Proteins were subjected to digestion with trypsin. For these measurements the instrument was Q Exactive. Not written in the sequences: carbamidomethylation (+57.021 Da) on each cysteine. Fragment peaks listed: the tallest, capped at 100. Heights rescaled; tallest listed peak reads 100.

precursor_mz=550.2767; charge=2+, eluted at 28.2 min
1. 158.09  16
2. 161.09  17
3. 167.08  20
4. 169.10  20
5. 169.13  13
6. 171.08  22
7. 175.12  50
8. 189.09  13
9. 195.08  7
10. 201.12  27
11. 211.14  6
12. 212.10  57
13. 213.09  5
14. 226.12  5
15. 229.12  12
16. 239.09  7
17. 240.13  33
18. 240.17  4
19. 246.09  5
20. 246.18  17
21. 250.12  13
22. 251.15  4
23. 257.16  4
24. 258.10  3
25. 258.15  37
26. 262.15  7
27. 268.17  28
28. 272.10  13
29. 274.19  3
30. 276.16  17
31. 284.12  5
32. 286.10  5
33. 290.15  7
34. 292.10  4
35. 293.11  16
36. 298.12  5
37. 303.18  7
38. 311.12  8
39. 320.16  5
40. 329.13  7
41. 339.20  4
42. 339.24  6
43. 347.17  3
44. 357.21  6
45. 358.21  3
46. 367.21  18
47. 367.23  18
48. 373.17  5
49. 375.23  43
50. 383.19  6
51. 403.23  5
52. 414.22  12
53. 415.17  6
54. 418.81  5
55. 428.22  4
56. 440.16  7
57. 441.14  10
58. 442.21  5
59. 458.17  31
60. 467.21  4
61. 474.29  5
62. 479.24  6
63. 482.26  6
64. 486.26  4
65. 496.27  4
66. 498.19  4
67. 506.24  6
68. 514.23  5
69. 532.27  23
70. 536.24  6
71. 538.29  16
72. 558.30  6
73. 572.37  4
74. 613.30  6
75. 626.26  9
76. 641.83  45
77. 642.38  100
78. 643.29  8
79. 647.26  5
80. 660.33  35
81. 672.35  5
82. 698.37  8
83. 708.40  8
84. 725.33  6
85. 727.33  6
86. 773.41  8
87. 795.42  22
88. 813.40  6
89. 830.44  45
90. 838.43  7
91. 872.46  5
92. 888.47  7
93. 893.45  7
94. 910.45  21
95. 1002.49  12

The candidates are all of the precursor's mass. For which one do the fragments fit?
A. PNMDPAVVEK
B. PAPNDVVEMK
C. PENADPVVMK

Candidate A. Series b and y, matched ions: 9 for A, 2 for B and 1 for C.

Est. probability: 99%
Assigned peaks:
* 276.16 = y2
* 375.23 = y3
* 474.29 = y4
* 642.38 = y6
* 1002.49 = y9
* 212.10 = b2
* 458.17 = b4
* 626.26 = b6
* 725.33 = b7
* 258.15 = y2-18
* 357.21 = y3-18
* 195.08 = b2-17
* 440.16 = b4-18
* 441.14 = b4-17
* 268.17 = internal PAV
* 284.12 = internal DPA
* 367.23 = internal PAVV
* 383.19 = internal DPAV
* 415.17 = internal MDPA